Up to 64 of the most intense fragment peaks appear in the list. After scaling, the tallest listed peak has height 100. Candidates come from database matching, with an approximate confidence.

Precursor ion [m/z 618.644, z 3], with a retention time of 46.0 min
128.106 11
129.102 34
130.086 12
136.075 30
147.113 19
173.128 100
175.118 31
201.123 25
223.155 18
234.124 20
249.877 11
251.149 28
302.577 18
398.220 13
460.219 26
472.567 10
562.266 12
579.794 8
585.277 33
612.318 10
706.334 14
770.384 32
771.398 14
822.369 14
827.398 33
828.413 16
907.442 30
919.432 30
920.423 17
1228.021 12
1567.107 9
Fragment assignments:
175.118 → y1
612.318 → y5
770.384 → y7
907.442 → y8
706.334 → y12++
827.398 → y14++
201.123 → b2
562.266 → b10-H2O++
173.128 → a2
223.155 → int. LH-CO
251.149 → int. LH
398.220 → int. FLH
Assignment: TVELDEFLHGTATQHR (confidence 90%)
Residues the ladder does not order: T1-V2, E3-L4, D5-L8, G10-T11, A12-H15

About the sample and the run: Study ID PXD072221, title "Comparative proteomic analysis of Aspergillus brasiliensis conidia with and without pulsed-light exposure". Organism of origin: Aspergillus brasiliensis CBS 101740. The digesting enzyme was trypsin. Mass spectrometer used: Q Exactive HF.